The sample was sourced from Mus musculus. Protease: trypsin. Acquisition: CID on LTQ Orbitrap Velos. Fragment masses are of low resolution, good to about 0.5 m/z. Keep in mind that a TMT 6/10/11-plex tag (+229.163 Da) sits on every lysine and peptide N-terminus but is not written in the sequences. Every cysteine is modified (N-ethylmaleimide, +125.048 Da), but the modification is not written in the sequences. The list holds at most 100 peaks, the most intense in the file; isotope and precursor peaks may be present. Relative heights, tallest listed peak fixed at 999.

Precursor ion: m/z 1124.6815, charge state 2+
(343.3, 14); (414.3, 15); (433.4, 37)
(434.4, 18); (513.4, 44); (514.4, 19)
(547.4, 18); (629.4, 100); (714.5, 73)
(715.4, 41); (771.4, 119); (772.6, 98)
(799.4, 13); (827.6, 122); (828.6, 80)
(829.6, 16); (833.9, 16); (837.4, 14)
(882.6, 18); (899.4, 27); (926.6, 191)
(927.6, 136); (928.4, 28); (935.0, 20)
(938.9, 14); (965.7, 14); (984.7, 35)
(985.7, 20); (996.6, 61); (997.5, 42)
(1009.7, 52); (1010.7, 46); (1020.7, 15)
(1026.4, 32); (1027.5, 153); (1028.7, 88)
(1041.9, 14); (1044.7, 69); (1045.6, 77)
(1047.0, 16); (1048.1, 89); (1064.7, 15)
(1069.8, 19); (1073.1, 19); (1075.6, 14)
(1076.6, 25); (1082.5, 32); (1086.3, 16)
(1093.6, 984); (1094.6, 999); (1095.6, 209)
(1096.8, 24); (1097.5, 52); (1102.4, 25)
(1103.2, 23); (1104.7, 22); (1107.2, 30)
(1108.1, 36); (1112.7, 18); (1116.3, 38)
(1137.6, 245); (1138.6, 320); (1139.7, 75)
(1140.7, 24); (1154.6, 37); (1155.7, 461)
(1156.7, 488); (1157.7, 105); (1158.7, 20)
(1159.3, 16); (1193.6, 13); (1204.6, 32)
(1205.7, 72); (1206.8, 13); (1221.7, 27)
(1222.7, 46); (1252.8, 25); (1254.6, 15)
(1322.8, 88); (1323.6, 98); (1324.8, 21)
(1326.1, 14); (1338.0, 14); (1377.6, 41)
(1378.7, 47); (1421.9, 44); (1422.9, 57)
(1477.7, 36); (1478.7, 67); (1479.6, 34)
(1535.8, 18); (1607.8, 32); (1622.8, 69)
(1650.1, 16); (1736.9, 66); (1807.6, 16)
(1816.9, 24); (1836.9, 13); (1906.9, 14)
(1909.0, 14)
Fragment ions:
433.4 → y(2)
771.4 → y(6)
899.4 → y(7)
996.6 → y(8)
1093.6 → y(9)
1221.7 → y(10)
1322.8 → y(11)
1421.9 → y(12)
513.4 → b(3)
714.5 → b(5)
827.6 → b(6)
926.6 → b(7)
1027.5 → b(8)
1155.7 → b(9)
1252.8 → b(10)
1477.7 → b(12)
1076.6 → y(9)-17
1204.6 → y(10)-17
1009.7 → b(8)-18
1137.6 → b(9)-18
1138.6 → b(9)-17
514.4 → b(3) M+1
715.4 → b(5) M+1
828.6 → b(6) M+1
927.6 → b(7) M+1
997.5 → y(8) M+1
1028.7 → b(8) M+1
1139.7 → b(9)-17 M+1
Top hit: IAVSNIVTQPPQPGAIGK
Est. probability: 0.99
Formula: C96[13C]8H176N24[15N]2O28 | Precursor mass error: +5.7 ppm | Explained intensity: 48% | Bonds covered: 10 of 17 | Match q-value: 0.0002 | Taxon: Mus musculus | Stretches of unproven order: I1-V3, S4-N5, P13-I16, G17-K18